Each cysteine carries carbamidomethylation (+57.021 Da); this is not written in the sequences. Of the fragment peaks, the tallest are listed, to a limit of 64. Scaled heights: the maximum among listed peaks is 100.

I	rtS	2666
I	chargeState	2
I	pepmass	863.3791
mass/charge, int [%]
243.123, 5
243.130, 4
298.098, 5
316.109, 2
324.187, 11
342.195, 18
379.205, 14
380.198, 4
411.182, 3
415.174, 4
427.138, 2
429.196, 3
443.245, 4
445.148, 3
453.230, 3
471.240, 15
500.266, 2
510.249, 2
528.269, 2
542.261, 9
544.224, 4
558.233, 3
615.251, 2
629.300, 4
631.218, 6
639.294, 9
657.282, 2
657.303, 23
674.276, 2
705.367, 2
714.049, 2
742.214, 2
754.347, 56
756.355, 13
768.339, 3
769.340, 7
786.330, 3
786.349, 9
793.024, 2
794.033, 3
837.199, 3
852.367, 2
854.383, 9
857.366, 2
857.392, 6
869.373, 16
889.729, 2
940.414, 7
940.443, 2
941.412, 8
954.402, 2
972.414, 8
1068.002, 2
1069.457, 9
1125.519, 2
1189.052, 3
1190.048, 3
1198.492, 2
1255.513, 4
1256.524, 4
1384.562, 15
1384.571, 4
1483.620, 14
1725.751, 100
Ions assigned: 1725.751 is parent; 754.347 is y6; 657.303 is b6; 342.195 is b3; 869.373 is y7; 1384.562 is y12; 471.240 is b4; 379.205 is y3; 1483.620 is y13; 324.187 is b3-H2O; 639.294 is b6-H2O; 786.349 is b7; 1069.457 is b10; 854.383 is parent-H2O^2; 542.261 is y4; 972.414 is b9; 941.412 is y8 isotope; 940.414 is y8; 857.392 is b8; 243.130 is b2; 1256.524 is y11 isotope; 1255.513 is y11; 443.245 is a4; 453.230 is b4-H2O; 768.339 is b7-H2O; 500.266 is a5; 528.269 is b5; 316.109 is int(EGE); 954.402 is b9-H2O; 1198.492 is y10; 510.249 is b5-H2O
Putative peptide: ELVEGEEADPDYFGR, secure, 99%
Share of listed intensity explained: 78%; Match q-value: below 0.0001; Observed mass: 1724.744 Da; Residues whose order the peaks leave open: E1-L2, F13-R15

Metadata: Protein cleavage by trypsin.